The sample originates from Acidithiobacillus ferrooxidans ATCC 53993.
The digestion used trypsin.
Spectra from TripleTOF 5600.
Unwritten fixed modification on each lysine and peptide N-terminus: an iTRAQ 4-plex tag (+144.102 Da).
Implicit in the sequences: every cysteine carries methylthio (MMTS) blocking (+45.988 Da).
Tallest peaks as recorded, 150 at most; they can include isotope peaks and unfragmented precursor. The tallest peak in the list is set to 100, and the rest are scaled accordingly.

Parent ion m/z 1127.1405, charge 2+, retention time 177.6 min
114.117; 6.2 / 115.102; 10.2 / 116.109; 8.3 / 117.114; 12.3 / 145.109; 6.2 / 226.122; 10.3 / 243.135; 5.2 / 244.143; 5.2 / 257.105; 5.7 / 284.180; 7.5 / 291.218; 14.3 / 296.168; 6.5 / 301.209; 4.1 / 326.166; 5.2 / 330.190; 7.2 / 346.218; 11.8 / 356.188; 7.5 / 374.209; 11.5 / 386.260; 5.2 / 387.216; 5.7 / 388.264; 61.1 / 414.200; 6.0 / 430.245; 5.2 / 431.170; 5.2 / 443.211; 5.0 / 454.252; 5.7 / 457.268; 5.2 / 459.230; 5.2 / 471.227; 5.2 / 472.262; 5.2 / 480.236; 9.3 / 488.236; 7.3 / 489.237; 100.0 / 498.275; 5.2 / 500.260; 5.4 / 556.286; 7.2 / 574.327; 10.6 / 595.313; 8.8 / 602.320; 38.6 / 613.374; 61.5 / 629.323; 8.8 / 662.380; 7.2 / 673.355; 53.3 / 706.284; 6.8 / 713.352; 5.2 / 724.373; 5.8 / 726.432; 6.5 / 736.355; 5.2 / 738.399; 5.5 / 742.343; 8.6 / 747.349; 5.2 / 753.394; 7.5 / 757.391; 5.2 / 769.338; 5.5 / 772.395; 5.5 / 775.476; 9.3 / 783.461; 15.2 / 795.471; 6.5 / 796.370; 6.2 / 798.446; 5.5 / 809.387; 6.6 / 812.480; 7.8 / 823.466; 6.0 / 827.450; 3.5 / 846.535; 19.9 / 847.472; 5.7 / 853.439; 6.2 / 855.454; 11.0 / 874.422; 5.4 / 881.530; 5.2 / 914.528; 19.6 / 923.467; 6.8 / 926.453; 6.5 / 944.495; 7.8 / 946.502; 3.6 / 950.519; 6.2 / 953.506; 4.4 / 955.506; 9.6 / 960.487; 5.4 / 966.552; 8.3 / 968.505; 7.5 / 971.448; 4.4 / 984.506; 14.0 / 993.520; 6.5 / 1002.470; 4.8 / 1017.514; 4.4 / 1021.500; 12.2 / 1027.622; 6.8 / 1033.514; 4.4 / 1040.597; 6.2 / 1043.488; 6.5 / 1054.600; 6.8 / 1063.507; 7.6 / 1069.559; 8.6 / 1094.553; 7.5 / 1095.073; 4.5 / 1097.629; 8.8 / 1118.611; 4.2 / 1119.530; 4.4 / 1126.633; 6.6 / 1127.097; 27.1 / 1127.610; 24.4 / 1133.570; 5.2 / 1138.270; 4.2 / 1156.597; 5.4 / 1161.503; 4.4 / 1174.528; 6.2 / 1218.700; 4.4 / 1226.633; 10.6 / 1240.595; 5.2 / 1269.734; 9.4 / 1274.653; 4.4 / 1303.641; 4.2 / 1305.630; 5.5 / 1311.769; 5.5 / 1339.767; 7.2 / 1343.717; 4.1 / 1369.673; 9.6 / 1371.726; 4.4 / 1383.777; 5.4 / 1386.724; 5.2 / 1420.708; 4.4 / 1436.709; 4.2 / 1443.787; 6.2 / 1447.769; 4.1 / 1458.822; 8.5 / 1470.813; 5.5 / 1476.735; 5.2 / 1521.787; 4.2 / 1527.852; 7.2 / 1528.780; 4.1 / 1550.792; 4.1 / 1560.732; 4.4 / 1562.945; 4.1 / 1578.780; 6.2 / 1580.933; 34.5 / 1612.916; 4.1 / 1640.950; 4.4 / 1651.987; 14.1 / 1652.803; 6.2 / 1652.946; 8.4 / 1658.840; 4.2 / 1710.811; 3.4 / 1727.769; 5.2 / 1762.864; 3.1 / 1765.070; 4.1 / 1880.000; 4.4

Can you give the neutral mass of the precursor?
Mass (neutral) 2252.266 Da, computed as (m/z − 1.00728) × 2.

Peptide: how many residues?
19 residues.

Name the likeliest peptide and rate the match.
GTADIAPTILELMGLPQPK [99%]

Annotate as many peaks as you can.
291.218: y1
388.264: y2
613.374: y4
914.528: y7
1027.622: y8
1269.734: y10
1580.933: y13
1651.987: y14
1765.070: y15
374.209: b3
489.237: b4
602.320: b5
673.355: b6
1097.629: b10
1339.767: b12
1470.813: b13
471.227: b4-H2O
853.439: b8-H2O
966.552: b9-H2O
346.218: a3
574.327: a5
1311.769: a12
1118.611: precursor-NH3 2+
243.135: LE internal
457.268: TILE internal
145.109: whole tag
114.117: reporter
115.102: reporter
116.109: reporter
117.114: reporter

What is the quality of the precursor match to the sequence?
The calculated m/z equals 1127.1420; accordingly, the error equals -1.3 ppm.

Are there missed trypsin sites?
Zero missed sites.

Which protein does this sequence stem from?
2,3-bisphosphoglycerate-independent phosphoglycerate mutase (gpmI-1, B7JBS1), residues 475 to 493.